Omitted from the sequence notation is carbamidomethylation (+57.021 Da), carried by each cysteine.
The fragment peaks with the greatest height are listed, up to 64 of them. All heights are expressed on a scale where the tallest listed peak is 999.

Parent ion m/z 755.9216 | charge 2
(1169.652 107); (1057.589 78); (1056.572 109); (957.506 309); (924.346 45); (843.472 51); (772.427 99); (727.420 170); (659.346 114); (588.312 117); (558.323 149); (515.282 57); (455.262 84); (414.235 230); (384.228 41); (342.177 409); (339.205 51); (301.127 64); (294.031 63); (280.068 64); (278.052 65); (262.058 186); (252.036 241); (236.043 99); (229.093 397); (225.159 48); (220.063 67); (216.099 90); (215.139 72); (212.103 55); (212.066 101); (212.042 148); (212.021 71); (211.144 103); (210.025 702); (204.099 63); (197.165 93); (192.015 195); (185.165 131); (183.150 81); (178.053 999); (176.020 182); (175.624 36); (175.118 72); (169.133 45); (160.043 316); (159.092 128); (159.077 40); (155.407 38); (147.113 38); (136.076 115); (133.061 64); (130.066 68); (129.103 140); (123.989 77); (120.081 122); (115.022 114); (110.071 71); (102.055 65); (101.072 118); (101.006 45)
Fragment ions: y1 +R at 175.12; y6 at 588.31; y7 +A at 659.35; y8 +I at 772.43; y9 +A at 843.47; y10 +N at 957.51; y11 +V at 1056.57; y12 +L at 1169.65; b2 +NN at 229.09; b3 +I at 342.18; b4 +L at 455.26; b2-17 at 212.07; int(TGG) at 216.10
Interpretation: NNILVNAIAPTGGTR (confidence 99%)
PTMs: none
Monoisotopic mass: 1509.8263 Da
Mass error: +1.5 ppm
Intensity explained: 25%
Bonds covered: 9 of 14
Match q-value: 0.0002
Precursor neutral mass: 1509.829 Da
Order not fixed by the main ion series: P10-T14

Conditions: The proteins underwent trypsin digestion. What were the spectra measured on? Orbitrap Fusion. Peaks come from MaxQuant's processed lists, in which most multiply charged fragments are given as 1+.